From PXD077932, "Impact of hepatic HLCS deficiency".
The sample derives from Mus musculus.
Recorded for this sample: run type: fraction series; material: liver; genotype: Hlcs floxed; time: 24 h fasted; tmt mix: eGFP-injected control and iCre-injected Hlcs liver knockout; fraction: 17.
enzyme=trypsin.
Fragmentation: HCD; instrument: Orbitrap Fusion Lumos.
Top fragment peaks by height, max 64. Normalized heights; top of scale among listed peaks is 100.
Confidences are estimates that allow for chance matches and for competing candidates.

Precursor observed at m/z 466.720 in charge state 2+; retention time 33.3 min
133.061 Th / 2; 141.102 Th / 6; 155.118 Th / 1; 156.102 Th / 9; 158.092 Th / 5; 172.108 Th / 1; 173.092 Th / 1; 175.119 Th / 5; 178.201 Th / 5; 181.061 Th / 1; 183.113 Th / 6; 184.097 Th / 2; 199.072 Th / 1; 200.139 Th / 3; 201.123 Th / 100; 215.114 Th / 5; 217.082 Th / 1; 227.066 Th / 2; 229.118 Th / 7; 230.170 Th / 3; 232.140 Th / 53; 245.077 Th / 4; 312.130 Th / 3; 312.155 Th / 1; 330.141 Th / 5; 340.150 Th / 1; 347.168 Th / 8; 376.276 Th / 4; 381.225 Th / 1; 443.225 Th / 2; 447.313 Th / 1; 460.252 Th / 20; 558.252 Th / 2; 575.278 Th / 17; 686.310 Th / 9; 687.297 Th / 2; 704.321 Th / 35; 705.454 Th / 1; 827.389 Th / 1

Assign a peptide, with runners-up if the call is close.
{"DIEDLDGR": "almost certain, 99%"}

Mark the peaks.
158.092 -> y1-NH3 | 175.119 -> y1 | 201.123 -> a2 | 215.114 -> y2-NH3 | 217.082 -> internal ED-CO | 227.066 -> internal ED-H2O | 229.118 -> b2 | 232.140 -> y2 | 245.077 -> internal ED | 330.141 -> y3-NH3 | 340.150 -> b3-H2O | 347.168 -> y3 | 443.225 -> y4-NH3 | 460.252 -> y4 | 558.252 -> y5-NH3 | 575.278 -> y5 | 686.310 -> y6-H2O | 687.297 -> y6-NH3 | 704.321 -> y6

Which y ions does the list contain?
y1, y2, y3, y4, y5 and y6.

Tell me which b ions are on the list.
b2.

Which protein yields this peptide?
Cytidine monophosphate-N-acetylneuraminic acid hydroxylase (Cmah, Q61419), residues 64 to 71.